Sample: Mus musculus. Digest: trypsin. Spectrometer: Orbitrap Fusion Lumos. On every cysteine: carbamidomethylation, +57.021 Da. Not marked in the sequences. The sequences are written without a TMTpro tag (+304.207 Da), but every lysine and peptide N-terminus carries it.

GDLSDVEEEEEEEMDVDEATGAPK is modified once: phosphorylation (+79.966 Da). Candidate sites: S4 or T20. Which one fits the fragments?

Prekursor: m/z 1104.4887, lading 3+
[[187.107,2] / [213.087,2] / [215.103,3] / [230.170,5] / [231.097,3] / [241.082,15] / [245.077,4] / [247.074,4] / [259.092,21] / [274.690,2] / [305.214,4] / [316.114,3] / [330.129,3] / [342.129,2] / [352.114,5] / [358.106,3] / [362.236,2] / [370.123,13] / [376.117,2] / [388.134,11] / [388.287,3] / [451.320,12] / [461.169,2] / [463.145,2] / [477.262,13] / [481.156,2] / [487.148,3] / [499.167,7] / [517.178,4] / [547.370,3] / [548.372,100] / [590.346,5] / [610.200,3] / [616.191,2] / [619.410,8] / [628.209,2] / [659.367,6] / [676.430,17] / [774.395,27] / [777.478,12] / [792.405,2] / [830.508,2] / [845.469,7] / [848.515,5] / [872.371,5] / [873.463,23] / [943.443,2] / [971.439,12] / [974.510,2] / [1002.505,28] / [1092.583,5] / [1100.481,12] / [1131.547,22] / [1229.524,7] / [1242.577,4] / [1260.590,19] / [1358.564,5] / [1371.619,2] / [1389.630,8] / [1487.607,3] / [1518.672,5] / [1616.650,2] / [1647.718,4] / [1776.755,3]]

The modification lies on S4, hence GDLS[+79.9663]DVEEEEEEEMDVDEATGAPK. A modification at S4 accounts for y5 at 777.478, b6 at 971.439 and b7 at 1100.481, whereas one at T20 does not.

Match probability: 99%
Fragment assignments:
  187.107 int(DV-CO)
  215.103 int(DV)
  231.097 int(EE-CO)
  241.082 int(EE-H2O)
  245.077 int(DE)
  247.074 int(MD)
  259.092 int(EE)
  274.690 y2(2+)
  305.214 cleaved tag
  316.114 int(DEA)
  330.129 int(DVD)
  358.106 int(EMD-H2O)
  362.236 b1
  370.123 int(EEE-H2O)
  376.117 int(EMD)
  388.134 int(EEE)
  451.320 y1
  461.169 int(MDVD)
  477.262 b2
  517.178 int(EEEE)
  548.372 y2
  590.346 b3
  619.410 y3
  659.367 b4-H3PO4
  676.430 y4
  774.395 b5-H3PO4
  777.478 y5
  830.508 y6-H2O
  848.515 y6
  872.371 b5
  873.463 b6-H3PO4
  943.443 a6
  971.439 b6
  1002.505 b7-H3PO4
  1092.583 y8
  1100.481 b7
  1131.547 b8-H3PO4
  1229.524 b8
  1260.590 b9-H3PO4
  1358.564 b9
  1389.630 b10-H3PO4
  1487.607 b10
  1518.672 b11-H3PO4
  1616.650 b11
  1647.718 b12-H3PO4
  1776.755 b13-H3PO4